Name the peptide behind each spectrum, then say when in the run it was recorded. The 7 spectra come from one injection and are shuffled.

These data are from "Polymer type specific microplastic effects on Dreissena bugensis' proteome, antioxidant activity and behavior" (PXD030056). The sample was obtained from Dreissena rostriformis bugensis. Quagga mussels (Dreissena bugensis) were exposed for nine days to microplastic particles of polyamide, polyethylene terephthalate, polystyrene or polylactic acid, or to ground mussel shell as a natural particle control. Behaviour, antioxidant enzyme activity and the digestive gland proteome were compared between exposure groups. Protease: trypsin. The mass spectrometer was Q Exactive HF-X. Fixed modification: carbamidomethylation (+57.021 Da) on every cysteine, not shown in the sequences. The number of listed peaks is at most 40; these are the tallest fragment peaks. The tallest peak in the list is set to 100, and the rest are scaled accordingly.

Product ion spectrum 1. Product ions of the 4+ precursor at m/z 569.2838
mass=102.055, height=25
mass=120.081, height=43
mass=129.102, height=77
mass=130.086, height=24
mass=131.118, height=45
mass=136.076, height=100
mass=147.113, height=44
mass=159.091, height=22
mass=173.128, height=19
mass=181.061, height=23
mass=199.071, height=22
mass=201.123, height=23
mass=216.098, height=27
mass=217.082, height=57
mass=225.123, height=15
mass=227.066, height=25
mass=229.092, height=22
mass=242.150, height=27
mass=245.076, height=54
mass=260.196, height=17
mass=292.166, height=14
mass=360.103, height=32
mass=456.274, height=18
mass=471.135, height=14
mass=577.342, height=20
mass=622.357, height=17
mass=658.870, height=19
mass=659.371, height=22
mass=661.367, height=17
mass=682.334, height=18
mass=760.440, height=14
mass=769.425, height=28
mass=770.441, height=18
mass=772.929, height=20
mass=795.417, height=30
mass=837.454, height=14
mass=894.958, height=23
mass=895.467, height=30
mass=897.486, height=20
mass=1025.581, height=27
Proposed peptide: LQDEDEDLYKKQFSQFIK (fairly confident, 90%)
Matched peaks: 102.055 = Imm-E | 120.081 = Imm-F | 129.102 = y1-18 | 130.086 = y1-17 | 136.076 = Imm-Y | 147.113 = y1 | 216.098 = int SQ | 217.082 = int DE-28 | 225.123 = b2-17 | 227.066 = int DE-18 | 242.150 = b2 | 245.076 = int DE | 260.196 = y2 | 292.166 = int YK | 360.103 = int DED | 577.342 = y9^2+ | 622.357 = y5 | 658.870 = y10^2+ | 659.371 = y10^2+ iso1 | 769.425 = y6 | 772.929 = y12^2+ | 837.454 = y13^2+ | 894.958 = y14^2+ | 895.467 = y14^2+ iso1 | 897.486 = y7 | 1025.581 = y8
Recorded at 94.7 min

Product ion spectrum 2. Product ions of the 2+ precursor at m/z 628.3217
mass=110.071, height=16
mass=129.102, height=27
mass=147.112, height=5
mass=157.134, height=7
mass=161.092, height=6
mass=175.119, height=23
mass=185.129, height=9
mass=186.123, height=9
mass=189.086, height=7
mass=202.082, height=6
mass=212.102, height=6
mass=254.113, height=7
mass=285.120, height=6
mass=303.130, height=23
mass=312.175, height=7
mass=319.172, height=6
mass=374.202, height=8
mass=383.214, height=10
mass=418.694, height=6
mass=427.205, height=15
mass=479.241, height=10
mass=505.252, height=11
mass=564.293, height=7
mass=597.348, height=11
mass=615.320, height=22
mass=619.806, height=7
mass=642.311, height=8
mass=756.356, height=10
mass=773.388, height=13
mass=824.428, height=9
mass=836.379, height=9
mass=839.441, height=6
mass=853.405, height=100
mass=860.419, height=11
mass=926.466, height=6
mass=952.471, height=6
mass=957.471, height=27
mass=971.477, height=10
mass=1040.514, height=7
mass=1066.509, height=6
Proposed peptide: LANPSGTPTGANR (confident, 99%)
Matched peaks: 157.134 = a2 | 175.119 = y1 | 185.129 = b2 | 479.241 = y10^2+ | 615.320 = y6 | 619.806 = precursor-17^2+ | 756.356 = y8-17 | 773.388 = y8 | 860.419 = y9 | 957.471 = y10
Likely co-fragmented peptide: TSNVPNHWSGR [z=2] - 189.086 = b2 | 303.130 = b3 | 319.172 = y3 | 505.252 = y4 | 642.311 = y5 | 853.405 = y7 | 952.471 = y8 | 1066.509 = y9
Recorded at 36.4 min

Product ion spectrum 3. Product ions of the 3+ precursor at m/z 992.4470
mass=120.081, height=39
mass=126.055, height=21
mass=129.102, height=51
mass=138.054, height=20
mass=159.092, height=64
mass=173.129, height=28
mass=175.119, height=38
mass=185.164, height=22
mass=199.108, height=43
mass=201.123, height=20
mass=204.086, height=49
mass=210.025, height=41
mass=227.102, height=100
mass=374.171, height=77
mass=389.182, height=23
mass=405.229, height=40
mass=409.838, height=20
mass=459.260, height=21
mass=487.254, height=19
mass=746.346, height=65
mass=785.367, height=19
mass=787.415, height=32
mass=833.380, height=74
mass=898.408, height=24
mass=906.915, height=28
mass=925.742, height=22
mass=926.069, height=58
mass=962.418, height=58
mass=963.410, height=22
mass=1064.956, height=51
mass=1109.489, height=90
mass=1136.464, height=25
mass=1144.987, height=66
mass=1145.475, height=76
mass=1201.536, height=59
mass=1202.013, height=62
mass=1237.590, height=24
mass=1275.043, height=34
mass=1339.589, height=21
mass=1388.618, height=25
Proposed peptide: LSPEFLCSNDQDAFNKFESPEDVMR (confident, 99%)
Matched peaks: 120.081 = Imm-F | 173.129 = a2 | 175.119 = y1 | 199.108 = int PE-28 | 201.123 = b2 | 227.102 = int PE | 374.171 = int PEF | 405.229 = y3 | 487.254 = int PEFL | 746.346 = y6 | 785.367 = y13^2+ | 833.380 = y7 | 898.408 = y15-17^2+ | 906.915 = y15^2+ | 925.742 = y23^3+ | 926.069 = y23^3+ iso1 | 962.418 = y8 | 1064.956 = y18^2+ | 1109.489 = y9 | 1136.464 = y19-17^2+ | 1144.987 = y19^2+ | 1145.475 = b10-18 | 1201.536 = y20^2+ | 1237.590 = y10 | 1275.043 = y21^2+ | 1339.589 = y22^2+
Recorded at 125.2 min

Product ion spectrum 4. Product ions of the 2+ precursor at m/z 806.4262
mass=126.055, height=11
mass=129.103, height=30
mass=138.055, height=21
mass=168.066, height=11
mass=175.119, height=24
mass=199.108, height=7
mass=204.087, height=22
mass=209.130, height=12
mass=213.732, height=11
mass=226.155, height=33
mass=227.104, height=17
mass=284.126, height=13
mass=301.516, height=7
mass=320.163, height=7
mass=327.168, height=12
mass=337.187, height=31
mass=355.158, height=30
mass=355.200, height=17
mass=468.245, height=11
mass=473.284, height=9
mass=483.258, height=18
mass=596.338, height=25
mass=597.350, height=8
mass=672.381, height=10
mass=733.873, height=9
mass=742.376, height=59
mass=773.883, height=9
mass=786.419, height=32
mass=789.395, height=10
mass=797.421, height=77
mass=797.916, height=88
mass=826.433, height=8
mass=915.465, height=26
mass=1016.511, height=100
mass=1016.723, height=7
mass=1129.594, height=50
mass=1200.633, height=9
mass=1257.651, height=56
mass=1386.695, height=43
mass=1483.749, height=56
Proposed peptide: KPEGAITENQANAIR (confident, 99%)
Matched peaks: 175.119 = y1 | 199.108 = int PE-28 | 209.130 = b2-17 | 226.155 = b2 | 227.104 = int PE | 284.126 = int PEG | 337.187 = b3-18 | 355.200 = b3 | 468.245 = int PEGAI | 473.284 = y4 | 483.258 = b5 | 596.338 = b6 | 672.381 = y6 | 733.873 = y14-17^2+ | 742.376 = y14^2+ | 786.419 = y7 | 797.421 = precursor-18^2+ | 797.916 = precursor-17^2+ | 826.433 = b8 | 915.465 = y8 | 1016.511 = y9 | 1129.594 = y10 | 1200.633 = y11 | 1257.651 = y12 | 1386.695 = y13 | 1483.749 = y14
Recorded at 43.5 min

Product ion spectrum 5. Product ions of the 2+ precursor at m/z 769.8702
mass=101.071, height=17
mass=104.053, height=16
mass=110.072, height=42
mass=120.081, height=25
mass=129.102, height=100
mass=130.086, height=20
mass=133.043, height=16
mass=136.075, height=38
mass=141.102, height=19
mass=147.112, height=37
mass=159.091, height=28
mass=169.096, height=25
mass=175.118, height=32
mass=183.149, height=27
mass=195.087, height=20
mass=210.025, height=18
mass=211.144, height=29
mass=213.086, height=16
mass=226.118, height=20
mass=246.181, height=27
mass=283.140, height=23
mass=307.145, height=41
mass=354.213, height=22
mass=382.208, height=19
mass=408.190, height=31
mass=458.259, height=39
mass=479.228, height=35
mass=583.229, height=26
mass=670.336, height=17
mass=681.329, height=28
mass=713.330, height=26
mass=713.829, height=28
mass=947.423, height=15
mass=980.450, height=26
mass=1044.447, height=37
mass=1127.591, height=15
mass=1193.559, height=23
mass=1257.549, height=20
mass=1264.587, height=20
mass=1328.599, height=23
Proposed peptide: LPAGGVGDM[Oxidation]FVATCK (confident, 99%)
Matched peaks: 104.053 = Imm-M | 120.081 = Imm-F | 129.102 = y1-18 | 130.086 = y1-17 | 133.043 = Imm-C(cam) | 147.112 = y1 | 183.149 = a2 | 211.144 = b2 | 226.118 = int PAG | 283.140 = int PAGG | 307.145 = y2 | 382.208 = int PAGGV | 408.190 = y3 | 479.228 = y4 | 681.329 = y14-64^2+ | 713.330 = y14^2+ | 713.829 = y14^2+ iso1 | 980.450 = y9-64 | 1044.447 = y9 | 1193.559 = y12-64 | 1257.549 = y12 | 1328.599 = y13
Recorded at 78.8 min

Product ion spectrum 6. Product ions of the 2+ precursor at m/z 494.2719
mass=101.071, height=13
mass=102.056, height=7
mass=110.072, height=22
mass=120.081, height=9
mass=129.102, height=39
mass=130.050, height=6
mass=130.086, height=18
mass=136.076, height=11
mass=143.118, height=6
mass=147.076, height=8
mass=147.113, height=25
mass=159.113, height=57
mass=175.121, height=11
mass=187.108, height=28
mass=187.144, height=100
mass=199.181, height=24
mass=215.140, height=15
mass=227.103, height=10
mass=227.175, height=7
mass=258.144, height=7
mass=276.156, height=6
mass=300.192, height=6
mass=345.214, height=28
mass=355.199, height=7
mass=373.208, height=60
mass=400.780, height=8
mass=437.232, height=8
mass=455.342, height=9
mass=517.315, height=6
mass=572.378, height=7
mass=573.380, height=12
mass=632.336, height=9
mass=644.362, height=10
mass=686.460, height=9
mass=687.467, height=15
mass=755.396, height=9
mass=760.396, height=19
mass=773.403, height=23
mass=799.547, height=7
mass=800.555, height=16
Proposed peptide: TIETGLPEK (confident, 99%)
Matched peaks: 102.056 = Imm-E | 129.102 = y1-18 | 130.086 = y1-17 | 147.113 = y1 | 187.144 = a2 | 215.140 = b2 | 227.103 = int PE | 258.144 = y2-18 | 276.156 = y2 | 355.199 = y3-18 | 373.208 = y3 | 644.362 = y6 | 755.396 = y7-18 | 773.403 = y7
Recorded at 53.8 min

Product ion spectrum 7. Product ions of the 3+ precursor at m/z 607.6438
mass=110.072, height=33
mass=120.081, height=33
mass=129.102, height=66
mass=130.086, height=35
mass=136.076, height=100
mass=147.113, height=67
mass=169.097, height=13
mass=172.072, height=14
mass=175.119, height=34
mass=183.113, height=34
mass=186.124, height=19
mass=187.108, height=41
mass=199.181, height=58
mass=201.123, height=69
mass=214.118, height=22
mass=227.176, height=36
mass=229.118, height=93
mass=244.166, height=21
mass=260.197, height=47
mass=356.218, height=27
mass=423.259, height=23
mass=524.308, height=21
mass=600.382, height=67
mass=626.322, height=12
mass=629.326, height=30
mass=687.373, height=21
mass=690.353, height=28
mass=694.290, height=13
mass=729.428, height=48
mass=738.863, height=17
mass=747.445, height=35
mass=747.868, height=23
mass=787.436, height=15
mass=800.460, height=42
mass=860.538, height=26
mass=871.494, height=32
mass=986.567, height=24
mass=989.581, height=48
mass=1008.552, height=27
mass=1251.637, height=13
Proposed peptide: IDVNGANEHALYTYLK (confident, 99%)
Matched peaks: 110.072 = Imm-H | 129.102 = y1-18 | 130.086 = y1-17 | 136.076 = Imm-Y | 147.113 = y1 | 172.072 = int NG | 186.124 = int VN-28 | 201.123 = a2 | 214.118 = int VN | 229.118 = b2 | 260.197 = y2 | 423.259 = y3 | 524.308 = y4 | 626.322 = y10^2+ | 687.373 = y5 | 690.353 = y12^2+ | 738.863 = y13-17^2+ | 800.460 = y6 | 871.494 = y7 | 1008.552 = y8 | 1251.637 = y10
Recorded at 91.8 min